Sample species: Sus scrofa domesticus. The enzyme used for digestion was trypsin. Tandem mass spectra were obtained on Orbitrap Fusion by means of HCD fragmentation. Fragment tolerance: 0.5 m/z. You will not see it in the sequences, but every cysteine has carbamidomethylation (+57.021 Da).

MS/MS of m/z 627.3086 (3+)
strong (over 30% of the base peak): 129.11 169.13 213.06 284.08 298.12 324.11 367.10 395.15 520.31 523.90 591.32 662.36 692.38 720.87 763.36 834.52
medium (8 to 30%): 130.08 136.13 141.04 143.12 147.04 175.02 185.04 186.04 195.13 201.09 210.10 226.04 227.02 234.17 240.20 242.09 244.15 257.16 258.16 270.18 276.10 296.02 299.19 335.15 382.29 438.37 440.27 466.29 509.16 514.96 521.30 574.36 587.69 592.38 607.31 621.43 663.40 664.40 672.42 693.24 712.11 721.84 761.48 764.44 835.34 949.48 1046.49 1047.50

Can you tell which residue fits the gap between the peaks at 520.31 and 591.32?
The peaks are 71.01 apart, matching alanine (A) with residue mass 71.04.

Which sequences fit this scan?
  AAPAEPPEAPDATAAGGATSK [0.99]

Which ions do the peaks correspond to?
m/z 147.04: y1+ +K
m/z 234.17: y2+ +S
m/z 335.15: y3+ +T
m/z 520.31: y6+ +GGA
m/z 591.32: y7+ +A
m/z 662.36: y8+ +A
m/z 834.52: y10+ +AT
m/z 949.48: y11+ +D
m/z 672.42: y15++
m/z 720.87: y16++ +P
m/z 143.12: b2+ +AA
m/z 240.20: b3+ +P
m/z 440.27: b5+ +AE
m/z 129.11: y1-H2O+
m/z 382.29: y9++ or b8++
m/z 466.29: b10++ or y11-H2O++
m/z 514.96: b11-H2O++ or y12-H2O++
m/z 523.90: y12++ or b11++
m/z 763.36: y9+ or b8+
m/z 1046.49: y12+ or b11+
m/z 621.43: precursor-H2O+++
m/z 521.30: y6+ isotope
m/z 592.38: y7+ isotope
m/z 663.40: y8+ isotope
m/z 835.34: y10+ isotope

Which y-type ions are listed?
y1, y2, y3, y6, y7, y8, y10, y11, y15 and y16.

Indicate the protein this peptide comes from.
Triokinase/FMN cyclase (TKFC, F1RKQ4), residues 352 to 372 (shared; other genes: 15).

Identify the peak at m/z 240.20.
m/z 240.20: b3+, the first 3 residues (AAP), charge 1+.

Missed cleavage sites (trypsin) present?
None present.